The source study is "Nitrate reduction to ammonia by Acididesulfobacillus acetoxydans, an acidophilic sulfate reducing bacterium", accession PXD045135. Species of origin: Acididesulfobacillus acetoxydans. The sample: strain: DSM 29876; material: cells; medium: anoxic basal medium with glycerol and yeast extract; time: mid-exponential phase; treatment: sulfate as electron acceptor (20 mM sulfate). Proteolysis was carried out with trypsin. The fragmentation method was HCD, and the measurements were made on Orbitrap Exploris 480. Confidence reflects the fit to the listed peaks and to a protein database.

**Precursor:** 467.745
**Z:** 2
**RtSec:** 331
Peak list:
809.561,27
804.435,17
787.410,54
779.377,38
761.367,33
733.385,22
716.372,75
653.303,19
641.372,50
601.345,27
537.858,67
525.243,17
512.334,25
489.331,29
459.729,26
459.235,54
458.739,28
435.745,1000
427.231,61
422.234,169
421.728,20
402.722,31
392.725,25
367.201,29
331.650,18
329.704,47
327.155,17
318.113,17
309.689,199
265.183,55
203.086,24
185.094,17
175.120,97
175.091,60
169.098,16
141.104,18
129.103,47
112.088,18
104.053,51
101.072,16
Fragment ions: prec-CH4SO++ (435.75); y1 (175.12); y4++ (265.18); prec-NH3++ (459.24); immonium M (104.05); y5-NH3 (641.37); y5++ (329.70); prec-H2O++ (458.74); y4-NH3 (512.33); immonium R-NH3 (112.09)
Possible sequences:
1) M[Oxidation]EEVRVR, 98%
Matched intensity: 54% | Cleavages seen: 3 of 6 | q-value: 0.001 | Source protein: Glutamate--tRNA ligase (gltX, A0A8S0XXG8) | Residues: 1-7 | Protein's organism: Acididesulfobacillus acetoxydans | Precursor neutral mass: 933.475 Da